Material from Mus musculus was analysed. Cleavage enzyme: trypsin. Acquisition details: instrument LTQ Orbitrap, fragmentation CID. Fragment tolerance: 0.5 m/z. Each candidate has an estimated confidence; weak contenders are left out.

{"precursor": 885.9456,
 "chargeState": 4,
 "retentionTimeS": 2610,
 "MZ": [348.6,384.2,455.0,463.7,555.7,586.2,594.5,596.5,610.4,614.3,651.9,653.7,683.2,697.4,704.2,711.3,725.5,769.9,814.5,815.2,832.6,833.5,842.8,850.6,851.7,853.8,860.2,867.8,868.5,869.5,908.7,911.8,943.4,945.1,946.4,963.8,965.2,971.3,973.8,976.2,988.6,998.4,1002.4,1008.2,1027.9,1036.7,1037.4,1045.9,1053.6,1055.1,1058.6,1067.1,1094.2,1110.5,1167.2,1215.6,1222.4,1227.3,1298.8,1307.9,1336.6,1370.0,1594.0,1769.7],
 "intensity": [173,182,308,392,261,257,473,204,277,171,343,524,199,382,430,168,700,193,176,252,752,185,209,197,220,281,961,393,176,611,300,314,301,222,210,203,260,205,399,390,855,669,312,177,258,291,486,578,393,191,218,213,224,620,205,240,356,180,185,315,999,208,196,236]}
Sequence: SLM[Oxidation]DQLQGVVTNFGSGIPDFHAVLAGPGTPGN[Deamidated]GLR selected as M+1 (prob. 0.90)
Modifications: oxidation on M3 and deamidation on N32 | Calculated monoisotopic mass: 3538.7515 Da | Matched intensity: 34% | Residues the ladder does not order: S1-L6, G8-V10, T11-F13, G14-S15, G16-V23, L24-A25, P27-T29, P30-R35
Fragment ions:
614.3	y(6)
869.5	y(9) +PGT
1110.5	y(12) +LAG
1045.9	y(22)^2
1227.3	y(25)^2 +TNF
946.4	y(29)^3
704.2	b(6)
832.6	b(7) +Q
1594.0	b(15)
1215.6	b(23)^2
1307.9	b(25)^2 +LA
1336.6	b(26)^2 +G
596.5	y(6)-H2O
965.2	y(20)-H2O^2
814.5	b(7)-H2O
1298.8	b(25)-H2O^2
851.7	y(26)^3 or y(9)-H2O
988.6	b(9) or b(19)^2
833.5	b(7)+i